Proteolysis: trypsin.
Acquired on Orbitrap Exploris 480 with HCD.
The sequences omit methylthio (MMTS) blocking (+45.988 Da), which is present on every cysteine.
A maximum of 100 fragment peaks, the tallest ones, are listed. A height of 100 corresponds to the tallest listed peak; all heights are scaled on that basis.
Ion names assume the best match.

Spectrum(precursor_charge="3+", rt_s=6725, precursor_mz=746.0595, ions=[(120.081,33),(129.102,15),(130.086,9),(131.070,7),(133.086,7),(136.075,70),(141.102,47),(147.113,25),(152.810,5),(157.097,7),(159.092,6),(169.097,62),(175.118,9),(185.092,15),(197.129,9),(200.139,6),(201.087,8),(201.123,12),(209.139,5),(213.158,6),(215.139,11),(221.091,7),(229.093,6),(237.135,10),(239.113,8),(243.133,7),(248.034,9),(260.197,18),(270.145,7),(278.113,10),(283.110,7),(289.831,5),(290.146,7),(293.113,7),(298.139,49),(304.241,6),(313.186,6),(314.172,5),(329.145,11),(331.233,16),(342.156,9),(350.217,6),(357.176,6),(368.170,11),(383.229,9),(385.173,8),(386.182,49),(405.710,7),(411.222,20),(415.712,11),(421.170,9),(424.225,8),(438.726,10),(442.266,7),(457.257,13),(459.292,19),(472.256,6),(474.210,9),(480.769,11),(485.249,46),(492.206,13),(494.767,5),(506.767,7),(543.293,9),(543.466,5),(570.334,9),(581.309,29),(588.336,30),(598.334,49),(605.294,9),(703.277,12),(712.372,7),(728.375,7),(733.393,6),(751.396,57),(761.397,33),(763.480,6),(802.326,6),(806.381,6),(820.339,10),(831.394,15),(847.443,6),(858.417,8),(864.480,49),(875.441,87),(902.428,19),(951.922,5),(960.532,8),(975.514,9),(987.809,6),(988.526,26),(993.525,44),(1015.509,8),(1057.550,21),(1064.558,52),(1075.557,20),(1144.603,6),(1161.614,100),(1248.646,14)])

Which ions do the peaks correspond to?
147.11: y1 +K
260.20: y2 +L
331.23: y3 +A
459.29: y4 +Q
588.34: y5 +E
751.40: y6 +Y
864.48: y7 +L
993.53: y8 +E
1064.56: y9 +A
1161.61: y10 +P
581.31: y10^2
1248.65: y11 +S
386.18: b3 +FTH
485.25: b4 +V
598.33: b5 +L
761.40: b6 +Y
875.44: b7 +N
988.53: b8 +L
494.77: b8^2
1075.56: b9 +S
129.10: y1-H2O
130.09: y1-NH3
442.27: y4-NH3
733.39: y6-H2O
975.51: y8-H2O
368.17: b3-H2O
858.42: b7-NH3
1057.55: b9-H2O
457.26: a4
847.44: a7
960.53: a8
141.10: PA-CO internal
157.10: SP-CO internal
169.10: PA internal
185.09: SP internal
201.09: AE internal
201.12: LS internal
209.14: HV-CO internal
213.16: VL internal
215.14: EL-CO internal
237.14: HV internal
239.11: TH internal
243.13: EL internal
278.11: YN internal
293.11: YE internal
298.14: PAE internal
313.19: QAL internal
314.17: AEL internal
329.15: EQA internal
350.22: HVL internal
385.17: SPAE internal
411.22: PAEL internal
421.17: YEQ internal
492.21: YEQA internal
120.08: imm. F
136.08: imm. Y

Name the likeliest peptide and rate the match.
1. FTHVLYNLSPAELYEQALK [near certain]

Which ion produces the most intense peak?
The annotation at m/z 1161.614 is y10, which stands for the last 10 residues (PAELYEQALK), charge 1+.

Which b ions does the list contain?
b3, b4, b5, b6, b7, b8 and b9.

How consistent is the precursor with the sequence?
Theory gives m/z 746.0598; the error is then -0.4 ppm.

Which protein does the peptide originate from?
phosphoenolpyruvate carboxykinase (ATP) (AXG93_2351s1120, A0A176W4S7), residues 316 to 334 (not unique: other genes encoding it, 3).